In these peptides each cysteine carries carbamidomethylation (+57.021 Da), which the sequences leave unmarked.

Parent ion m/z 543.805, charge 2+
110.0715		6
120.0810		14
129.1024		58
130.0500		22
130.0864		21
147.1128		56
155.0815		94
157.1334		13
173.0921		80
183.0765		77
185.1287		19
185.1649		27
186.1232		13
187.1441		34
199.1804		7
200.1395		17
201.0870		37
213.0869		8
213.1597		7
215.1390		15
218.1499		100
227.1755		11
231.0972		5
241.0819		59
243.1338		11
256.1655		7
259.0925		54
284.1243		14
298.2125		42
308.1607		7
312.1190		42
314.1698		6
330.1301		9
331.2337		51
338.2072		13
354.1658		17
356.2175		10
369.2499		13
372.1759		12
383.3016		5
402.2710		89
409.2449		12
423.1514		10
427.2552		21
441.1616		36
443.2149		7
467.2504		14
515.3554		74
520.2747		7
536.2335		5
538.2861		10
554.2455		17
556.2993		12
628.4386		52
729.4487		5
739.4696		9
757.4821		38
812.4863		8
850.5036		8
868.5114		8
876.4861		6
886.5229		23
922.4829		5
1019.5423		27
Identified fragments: {"129.1024": "y(1)-H2O", "130.0864": "y(1)-NH3", "147.1128": "y(1)", "157.1334": "internal LA-CO", "173.0921": "a(2)", "183.0765": "b(2)-H2O", "185.1287": "internal LA", "199.1804": "internal LL-CO", "200.1395": "y(2)-H2O", "201.0870": "b(2)", "215.1390": "internal EL-CO", "218.1499": "y(2)", "227.1755": "internal LL", "231.0972": "internal EE-CO", "241.0819": "internal EE-H2O", "243.1338": "internal EL", "256.1655": "internal AIA", "259.0925": "internal EE", "298.2125": "internal LLA", "312.1190": "b(3)-H2O", "330.1301": "b(3)", "331.2337": "y(3)", "338.2072": "internal ELL-H2O", "354.1658": "internal EEL-H2O", "356.2175": "internal ELL", "369.2499": "internal LAIA", "372.1759": "internal EEL", "402.2710": "y(4)", "427.2552": "internal ELLA", "441.1616": "b(4)-H2O", "443.2149": "internal AEEL", "515.3554": "y(5)", "554.2455": "b(5)-H2O", "628.4386": "y(6)", "739.4696": "y(7)-H2O", "757.4821": "y(7)", "868.5114": "y(8)-H2O", "886.5229": "y(8)", "922.4829": "b(9)-H2O"}
Proposed peptide: EAEELLAIAK
P(correct): 50%
Also possible: EAEELLALAK, 50%
The sequence fits with Ile and with Leu.
Measured neutral mass: 1085.595 Da

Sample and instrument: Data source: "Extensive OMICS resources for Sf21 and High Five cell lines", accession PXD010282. The study covers Spodoptera frugiperda and Trichoplusia ni. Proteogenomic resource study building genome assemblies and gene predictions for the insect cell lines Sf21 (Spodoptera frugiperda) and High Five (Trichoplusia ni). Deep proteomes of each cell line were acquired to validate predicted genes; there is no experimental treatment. Recorded for this sample: strain: Sf21; material: cells; extract: tryptic peptides, high pH reversed-phase prefractionated; method: MaxQuant Andromeda peak list, HCD FTMS. The protease used was trypsin. Fragment m/z values are singly charged equivalents where a charge could be assigned, and as recorded otherwise.